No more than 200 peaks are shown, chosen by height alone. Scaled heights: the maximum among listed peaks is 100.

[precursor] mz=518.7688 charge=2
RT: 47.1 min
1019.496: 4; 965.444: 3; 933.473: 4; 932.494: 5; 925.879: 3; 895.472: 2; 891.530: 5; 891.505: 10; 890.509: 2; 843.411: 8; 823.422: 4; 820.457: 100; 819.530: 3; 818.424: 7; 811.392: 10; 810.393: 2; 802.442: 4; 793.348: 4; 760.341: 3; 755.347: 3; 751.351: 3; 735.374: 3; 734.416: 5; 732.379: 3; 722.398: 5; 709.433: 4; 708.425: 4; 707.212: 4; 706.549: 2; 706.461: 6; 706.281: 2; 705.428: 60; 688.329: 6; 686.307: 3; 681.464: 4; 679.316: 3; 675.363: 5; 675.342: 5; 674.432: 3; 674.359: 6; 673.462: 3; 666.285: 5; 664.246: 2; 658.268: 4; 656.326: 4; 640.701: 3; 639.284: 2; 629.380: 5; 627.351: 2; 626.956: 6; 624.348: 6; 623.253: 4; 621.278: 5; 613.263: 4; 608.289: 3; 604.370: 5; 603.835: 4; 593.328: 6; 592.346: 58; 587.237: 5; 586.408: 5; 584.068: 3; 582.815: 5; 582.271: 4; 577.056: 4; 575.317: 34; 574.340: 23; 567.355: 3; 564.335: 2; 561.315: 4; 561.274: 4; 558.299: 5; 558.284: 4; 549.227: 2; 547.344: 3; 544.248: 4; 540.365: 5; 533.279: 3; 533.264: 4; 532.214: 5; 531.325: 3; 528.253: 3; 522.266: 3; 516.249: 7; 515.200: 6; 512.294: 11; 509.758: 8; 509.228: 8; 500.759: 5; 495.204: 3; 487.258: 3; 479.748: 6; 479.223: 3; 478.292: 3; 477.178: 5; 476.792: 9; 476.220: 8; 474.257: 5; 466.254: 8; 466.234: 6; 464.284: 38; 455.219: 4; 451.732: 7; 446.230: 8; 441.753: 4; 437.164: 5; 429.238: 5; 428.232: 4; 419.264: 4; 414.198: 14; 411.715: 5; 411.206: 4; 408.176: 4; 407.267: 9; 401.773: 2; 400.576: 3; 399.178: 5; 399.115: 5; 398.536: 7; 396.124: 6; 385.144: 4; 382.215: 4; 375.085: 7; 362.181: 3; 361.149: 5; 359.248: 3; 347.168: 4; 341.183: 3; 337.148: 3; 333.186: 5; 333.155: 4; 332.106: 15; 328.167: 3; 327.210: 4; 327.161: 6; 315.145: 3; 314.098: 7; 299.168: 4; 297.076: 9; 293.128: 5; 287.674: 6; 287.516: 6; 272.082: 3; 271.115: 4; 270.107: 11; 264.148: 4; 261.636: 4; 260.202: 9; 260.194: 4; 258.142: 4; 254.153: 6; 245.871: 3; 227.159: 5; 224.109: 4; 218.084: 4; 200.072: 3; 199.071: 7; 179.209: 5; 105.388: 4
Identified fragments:
- 820.457: y7+
- 705.428: y6+
- 592.346: y5+
- 464.284: y4+
- 575.317: y5-NH3+
- 332.106: b3+
- 414.198: int. DIQG
- 407.267: y3+
- 509.758: precursor-H2O++
- 314.098: b3-H2O+
- 199.071: b2-H2O+
- 260.194: y2+
- 333.155: int. QGF
- 802.442: y7-H2O+
Call: DTDIQGFLK - almost certain
PTMs: none | Chemical formula: C46H73N11O16 | Share of listed intensity explained: 35% | Backbone bonds with an ion: 6 of 8 | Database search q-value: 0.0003 | Protein: Nuclear pore complex protein Nup93 (NUP93, Q8N1F7)

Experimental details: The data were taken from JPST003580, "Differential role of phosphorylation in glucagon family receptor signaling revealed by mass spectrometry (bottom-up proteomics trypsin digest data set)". Organism(s): Homo sapiens. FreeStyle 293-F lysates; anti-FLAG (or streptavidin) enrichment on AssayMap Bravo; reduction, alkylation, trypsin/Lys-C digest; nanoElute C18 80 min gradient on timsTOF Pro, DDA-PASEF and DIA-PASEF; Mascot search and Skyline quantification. Sample conditions: strain: FreeStyle 293-F; material: cells; treatment: biotinylated GCGR antagonist; dose: 1 µM; time: 10 min. Proteolysis: trypsin.